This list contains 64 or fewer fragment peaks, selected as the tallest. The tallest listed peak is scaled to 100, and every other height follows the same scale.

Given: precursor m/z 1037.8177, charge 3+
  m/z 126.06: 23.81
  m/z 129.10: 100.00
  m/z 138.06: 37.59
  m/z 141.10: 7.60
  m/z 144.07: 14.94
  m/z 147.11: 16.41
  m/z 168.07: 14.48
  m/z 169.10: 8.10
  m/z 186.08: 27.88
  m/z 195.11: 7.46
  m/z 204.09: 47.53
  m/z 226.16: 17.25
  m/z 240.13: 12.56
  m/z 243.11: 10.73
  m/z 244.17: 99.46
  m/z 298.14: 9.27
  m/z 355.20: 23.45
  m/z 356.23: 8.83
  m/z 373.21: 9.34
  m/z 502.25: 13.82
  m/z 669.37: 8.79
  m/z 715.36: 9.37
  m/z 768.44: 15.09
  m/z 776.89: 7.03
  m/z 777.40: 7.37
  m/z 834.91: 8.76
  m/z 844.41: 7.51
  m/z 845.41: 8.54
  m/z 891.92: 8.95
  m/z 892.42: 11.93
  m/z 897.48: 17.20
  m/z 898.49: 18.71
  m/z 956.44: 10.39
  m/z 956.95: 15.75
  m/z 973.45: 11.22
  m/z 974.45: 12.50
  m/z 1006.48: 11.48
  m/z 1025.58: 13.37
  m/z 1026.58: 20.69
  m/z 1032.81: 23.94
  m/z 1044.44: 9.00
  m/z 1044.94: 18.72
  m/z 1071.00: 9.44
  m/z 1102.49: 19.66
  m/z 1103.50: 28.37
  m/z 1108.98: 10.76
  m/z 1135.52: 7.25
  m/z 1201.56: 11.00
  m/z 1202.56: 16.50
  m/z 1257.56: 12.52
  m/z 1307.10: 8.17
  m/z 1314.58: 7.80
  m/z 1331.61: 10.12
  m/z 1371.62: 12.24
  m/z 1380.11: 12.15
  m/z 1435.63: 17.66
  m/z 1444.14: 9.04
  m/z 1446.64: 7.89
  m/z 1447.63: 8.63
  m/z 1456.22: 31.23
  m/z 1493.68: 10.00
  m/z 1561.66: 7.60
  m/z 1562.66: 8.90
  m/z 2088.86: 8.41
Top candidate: KVQNQAVEKPAENDDDEVEEENVEEPK, probability 0.99
Mods: none | Theoretical neutral mass: 3110.4164 Da | Mass error: +4.8 ppm | Explained intensity: 43% | Source protein: DNA-(apurinic or apyrimidinic site) endonuclease (101739740, A0A8R1WKP2) | Organism: Bombyx mori | Residues the ladder does not order: K1-Q3, N4-Q5, P10-E17, N22-V23
Peak labels: 129.10 = y1-H2O, 147.11 = y1, 226.16 = y2-H2O, 244.17 = y2, 298.14 = PAE internal, 355.20 = y3-H2O, 356.23 = b3, 373.21 = y3, 502.25 = y4, 669.37 = b6, 715.36 = y6, 768.44 = b7, 844.41 = y7, 897.48 = b8, 898.49 = b8 isotope, 973.45 = y8, 974.45 = y8 isotope, 1025.58 = b9, 1102.49 = y9, 1201.56 = y10, 1257.56 = y22 2+

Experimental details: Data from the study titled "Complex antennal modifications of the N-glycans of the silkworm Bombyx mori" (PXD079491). Derived from Bombyx mori. Conditions of this sample: extract: HILIC glycopeptide enrichment, trypsin in-solution digest. Cleaved with trypsin. MS2 spectra: HCD, acquired on Q Exactive HF.